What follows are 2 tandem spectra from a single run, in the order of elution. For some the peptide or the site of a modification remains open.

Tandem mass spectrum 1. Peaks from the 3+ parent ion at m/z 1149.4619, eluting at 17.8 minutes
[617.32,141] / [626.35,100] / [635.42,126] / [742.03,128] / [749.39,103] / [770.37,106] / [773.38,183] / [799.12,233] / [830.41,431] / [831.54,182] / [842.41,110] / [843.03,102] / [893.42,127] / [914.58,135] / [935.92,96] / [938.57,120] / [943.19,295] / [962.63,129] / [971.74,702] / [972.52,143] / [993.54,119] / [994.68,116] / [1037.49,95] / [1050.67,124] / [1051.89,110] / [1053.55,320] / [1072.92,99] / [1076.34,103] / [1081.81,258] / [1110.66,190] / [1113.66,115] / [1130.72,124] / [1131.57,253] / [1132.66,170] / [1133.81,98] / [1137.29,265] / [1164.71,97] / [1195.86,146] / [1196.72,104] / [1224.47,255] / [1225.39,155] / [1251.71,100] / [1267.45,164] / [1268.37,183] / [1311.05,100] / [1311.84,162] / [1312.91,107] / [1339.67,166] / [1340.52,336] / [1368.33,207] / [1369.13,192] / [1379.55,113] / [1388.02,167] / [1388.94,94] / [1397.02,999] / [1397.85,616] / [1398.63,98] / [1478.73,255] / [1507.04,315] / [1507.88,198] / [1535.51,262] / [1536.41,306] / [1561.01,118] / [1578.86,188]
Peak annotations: 1050.67 -> y23^2; 1268.37 -> y27^2; 1311.84 -> y28^2; 1195.86 -> b24^2; 1507.04 -> b31^2; 1535.51 -> b32^2; 1224.47 -> y26^2 or b25^2
Potential peptides:
- HGSDFGHSSSYGQHGSGSGWSSSNGPHGSVSGQSSG 65%

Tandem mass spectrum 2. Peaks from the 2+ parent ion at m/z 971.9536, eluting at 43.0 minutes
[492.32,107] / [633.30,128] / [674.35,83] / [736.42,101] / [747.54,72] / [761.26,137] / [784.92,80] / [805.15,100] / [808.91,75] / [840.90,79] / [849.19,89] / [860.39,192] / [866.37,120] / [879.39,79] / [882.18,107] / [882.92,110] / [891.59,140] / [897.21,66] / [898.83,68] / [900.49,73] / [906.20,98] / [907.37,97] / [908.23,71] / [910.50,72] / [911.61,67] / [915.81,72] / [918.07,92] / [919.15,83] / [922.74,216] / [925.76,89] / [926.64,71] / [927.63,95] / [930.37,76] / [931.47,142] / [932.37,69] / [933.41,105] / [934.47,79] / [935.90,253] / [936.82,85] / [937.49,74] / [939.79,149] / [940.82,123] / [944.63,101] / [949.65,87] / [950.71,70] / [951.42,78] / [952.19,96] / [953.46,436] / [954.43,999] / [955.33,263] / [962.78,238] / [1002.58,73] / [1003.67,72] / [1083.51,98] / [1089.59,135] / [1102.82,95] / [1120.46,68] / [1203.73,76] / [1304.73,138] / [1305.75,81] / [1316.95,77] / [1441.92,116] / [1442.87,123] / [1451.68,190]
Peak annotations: 633.30 -> y5; 860.39 -> y7; 931.47 -> y8; 1002.58 -> y9; 1089.59 -> y10; 1304.73 -> y12; 1451.68 -> y13; 492.32 -> b4; 1083.51 -> b10; 932.37 -> y8 iso1; 1305.75 -> y12 iso1
Potential peptides:
- N[+0.9840]NVYFSQSAANLDNAWK 50%
- NN[+0.9840]VYFSQSAANLDNAWK 35%
These differ only in where the modification sits.

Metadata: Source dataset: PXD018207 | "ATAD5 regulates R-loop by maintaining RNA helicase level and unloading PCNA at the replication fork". The sample was taken from Homo sapiens. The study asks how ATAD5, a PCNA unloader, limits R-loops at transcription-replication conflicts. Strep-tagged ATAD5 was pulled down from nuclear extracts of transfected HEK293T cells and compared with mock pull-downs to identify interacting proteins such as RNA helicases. HEK293T nuclear extracts, Strep-Tactin pull-down of Strep-tagII-ATAD5, desthiobiotin elution, SDS-PAGE, in-gel trypsin digestion; EASY-nLC 1200 with PepMap C18 column, Orbitrap Fusion Lumos MS/MS. Experimental condition: strain: HEK293T; material: nuclear extract; treatment: bait Strep-tagII-ATAD5; extract: Strep-Tactin pull-down. Cleaved with trypsin. Mass spectrometer Orbitrap Fusion Lumos, fragmentation CID. Fragments were measured at unit resolution, so match them within 0.5 m/z.